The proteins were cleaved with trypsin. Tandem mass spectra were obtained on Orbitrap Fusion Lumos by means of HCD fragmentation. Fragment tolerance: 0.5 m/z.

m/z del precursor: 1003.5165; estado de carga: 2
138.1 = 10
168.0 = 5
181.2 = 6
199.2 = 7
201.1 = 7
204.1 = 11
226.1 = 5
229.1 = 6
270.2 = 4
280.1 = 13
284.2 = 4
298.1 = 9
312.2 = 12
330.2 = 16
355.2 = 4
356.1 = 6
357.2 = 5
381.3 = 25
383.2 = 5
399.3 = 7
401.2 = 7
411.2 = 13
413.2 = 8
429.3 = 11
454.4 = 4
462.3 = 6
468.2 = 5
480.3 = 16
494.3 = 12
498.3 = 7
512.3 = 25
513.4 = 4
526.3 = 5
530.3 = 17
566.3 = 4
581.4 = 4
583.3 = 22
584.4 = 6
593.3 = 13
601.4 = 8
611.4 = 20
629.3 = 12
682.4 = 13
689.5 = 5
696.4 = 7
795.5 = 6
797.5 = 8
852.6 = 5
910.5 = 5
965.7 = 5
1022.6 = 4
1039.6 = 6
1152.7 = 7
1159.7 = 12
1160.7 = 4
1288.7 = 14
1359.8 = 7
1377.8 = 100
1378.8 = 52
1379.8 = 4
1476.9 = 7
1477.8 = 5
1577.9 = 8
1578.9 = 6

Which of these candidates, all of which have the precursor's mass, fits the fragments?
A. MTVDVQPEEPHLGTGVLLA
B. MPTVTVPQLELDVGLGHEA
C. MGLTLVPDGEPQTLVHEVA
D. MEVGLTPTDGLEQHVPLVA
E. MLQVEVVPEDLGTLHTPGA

Chosen: B (MPTVTVPQLELDVGLGHEA). In terms of matched b and y ions, the counts are 0 for A, 18 for B, 2 for C, 6 for D and 2 for E.

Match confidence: 0.99
Ions assigned: b2 229.1; b3-H2O 312.2; b3 330.2; y3 356.1; a4 401.2; b4-H2O 411.2; y4 413.2; b4 429.3; b5-H2O 512.3; b5-H2O iso1 513.4; y5 526.3; b5 530.3; y6-NH3 566.3; y6 583.3; y6 iso1 584.4; a6 601.4; b6-H2O 611.4; b6 629.3; y7 682.4; y13(2+) 689.5; y8 797.5; y9 910.5; y10 1039.6; y11 1152.7; y13-H2O 1359.8; y13 1377.8; y13 iso1 1378.8; y14 1476.9; y14 iso1 1477.8; y15 1577.9; y15 iso1 1578.9